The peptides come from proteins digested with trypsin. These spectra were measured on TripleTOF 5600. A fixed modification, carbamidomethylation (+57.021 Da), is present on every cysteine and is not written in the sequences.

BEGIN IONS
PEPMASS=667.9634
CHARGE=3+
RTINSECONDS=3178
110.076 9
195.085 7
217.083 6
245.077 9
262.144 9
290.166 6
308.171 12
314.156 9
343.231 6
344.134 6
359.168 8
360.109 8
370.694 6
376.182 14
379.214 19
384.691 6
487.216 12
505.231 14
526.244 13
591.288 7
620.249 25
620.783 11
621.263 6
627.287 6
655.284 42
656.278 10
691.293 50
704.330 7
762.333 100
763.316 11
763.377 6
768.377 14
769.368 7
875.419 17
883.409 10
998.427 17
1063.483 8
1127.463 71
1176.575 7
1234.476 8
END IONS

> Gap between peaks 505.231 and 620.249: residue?
Between the peaks lies a gap of 115.018, matching aspartate (D), for which the residue mass is 115.027.

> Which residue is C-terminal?
Lysine, symbol K.

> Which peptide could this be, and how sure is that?
HGLAM(+15.99)EIDDEIAADENDK
How sure: 99%
Also possible: -

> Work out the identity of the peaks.
195.085: b2
217.083: int DE-CO
245.077: int DE
262.144: y2
290.166: b3-H2O
308.171: b3
376.182: y3
379.214: b4
384.691: b7(2+)
487.216: y4-H2O
505.231: y4
526.244: b5
591.288: b6-CH4SO
620.249: y5
620.783: b11(2+)
655.284: b6
691.293: y6
762.333: y7
768.377: b7
875.419: y8
883.409: b8
998.427: b9
1127.463: b10

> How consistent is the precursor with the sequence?
m/z (calc) = 667.9617; error = +2.5 ppm.

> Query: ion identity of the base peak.
m/z 762.333 = y7; the last 7 residues (AADENDK), charge 1+.

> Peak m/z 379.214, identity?
m/z 379.214 is identified as b4, representing the first 4 residues (HGLA), charge 1+.